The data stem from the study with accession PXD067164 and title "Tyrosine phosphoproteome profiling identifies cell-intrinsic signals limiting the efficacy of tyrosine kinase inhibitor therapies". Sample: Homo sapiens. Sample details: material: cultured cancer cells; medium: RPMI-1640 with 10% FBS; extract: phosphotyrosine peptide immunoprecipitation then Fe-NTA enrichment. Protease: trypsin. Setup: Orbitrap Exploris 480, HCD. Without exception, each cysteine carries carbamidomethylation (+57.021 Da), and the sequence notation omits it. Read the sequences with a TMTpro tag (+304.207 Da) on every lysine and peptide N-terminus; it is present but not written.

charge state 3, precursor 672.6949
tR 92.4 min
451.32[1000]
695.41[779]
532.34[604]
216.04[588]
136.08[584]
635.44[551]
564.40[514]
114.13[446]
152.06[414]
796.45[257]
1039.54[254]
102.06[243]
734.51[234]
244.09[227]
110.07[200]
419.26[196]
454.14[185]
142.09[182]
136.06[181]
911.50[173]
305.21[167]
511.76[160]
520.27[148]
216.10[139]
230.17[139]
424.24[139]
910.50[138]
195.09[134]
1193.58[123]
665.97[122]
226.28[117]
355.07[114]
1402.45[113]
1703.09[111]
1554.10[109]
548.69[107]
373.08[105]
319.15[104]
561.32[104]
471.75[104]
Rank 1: NLYTNEY[Phospho]VAIK
Estimated confidence: 99%
Monoisotopic mass: 2015.0626 Da
Mass error: +0.1 ppm
Backbone bonds with an ion: 10 of 10
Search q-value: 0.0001
Observed mass: 2015.063 Da
Residues whose order the peaks leave open: none
Annotated peaks: 102.06 = Imm-E | 136.08 = Imm-Y | 216.04 = Imm-Y(ph) | 216.10 = TN internal | 244.09 = NE internal | 305.21 = tag ion | 355.07 = EY[Phospho]-H2O internal | 373.08 = EY[Phospho] internal | 419.26 = b1 | 451.32 = y1 | 532.34 = b2 | 564.40 = y2 | 635.44 = y3 | 695.41 = b3 | 734.51 = y4 | 796.45 = b4 | 910.50 = b5 | 1039.54 = b6